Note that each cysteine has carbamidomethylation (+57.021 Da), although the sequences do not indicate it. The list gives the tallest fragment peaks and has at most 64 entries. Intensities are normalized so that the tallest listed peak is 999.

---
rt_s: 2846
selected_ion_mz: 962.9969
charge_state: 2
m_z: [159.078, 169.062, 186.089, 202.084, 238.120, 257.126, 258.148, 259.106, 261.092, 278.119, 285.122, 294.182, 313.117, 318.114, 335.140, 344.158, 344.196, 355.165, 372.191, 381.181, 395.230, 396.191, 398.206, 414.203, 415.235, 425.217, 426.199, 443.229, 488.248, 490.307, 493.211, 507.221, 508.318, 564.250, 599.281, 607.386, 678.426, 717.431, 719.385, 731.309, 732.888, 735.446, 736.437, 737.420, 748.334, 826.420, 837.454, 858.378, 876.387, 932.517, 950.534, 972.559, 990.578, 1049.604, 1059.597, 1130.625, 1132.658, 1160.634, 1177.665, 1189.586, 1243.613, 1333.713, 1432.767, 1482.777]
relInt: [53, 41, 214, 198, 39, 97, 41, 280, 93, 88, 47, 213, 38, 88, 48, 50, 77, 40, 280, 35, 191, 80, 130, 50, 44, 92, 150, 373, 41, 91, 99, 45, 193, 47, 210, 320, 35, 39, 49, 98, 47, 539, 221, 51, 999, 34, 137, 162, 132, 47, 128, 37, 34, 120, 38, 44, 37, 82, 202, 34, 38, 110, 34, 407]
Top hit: NSGLAPPVTIVQPSASAGQM (99%)
Modified residues: none
Formula: C82H137N23O28S
Calculated mass: 1923.9724 Da
Mass error: +3.5 ppm
Explained intensity: 74%
Cleavages seen: 13 of 19
Protein match: Aryl hydrocarbon receptor nuclear translocator (ARNT, P27540)
Species: Homo sapiens
Fragment matches: y2 +QM = 278.119, y3 +G = 335.140, y5 +SA = 493.211, y6 +A = 564.250, y8 +PS = 748.334, y9 +Q = 876.387, y12 +TIV = 1189.586, y15 +PPV = 1482.777, b2 +NS = 202.084, b3 +G = 259.106, b4 +L = 372.191, b5 +A = 443.229, b9 = 837.454, b10 +I = 950.534, b11 +V = 1049.604, b12 +Q = 1177.665, y2-NH3 = 261.092, y3-NH3 = 318.114, y8-NH3 = 731.309, y9-H2O = 858.378, b4-NH3 = 355.165, b5-H2O = 425.217, b5-NH3 = 426.199, b8-NH3 = 719.385, b10-H2O = 932.517, b12-NH3 = 1160.634, a4 = 344.196, a5 = 415.235, int SA = 159.078, int GQ = 186.089, int AGQ = 257.126, int SGL = 258.148, int PPV = 294.182, int SAGQ = 344.158, int PPVT = 395.230, int PSASA = 414.203, int PPVTI = 508.318, int PPVTIV = 607.386

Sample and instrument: Source organism: Homo sapiens. Acquired with HCD fragmentation.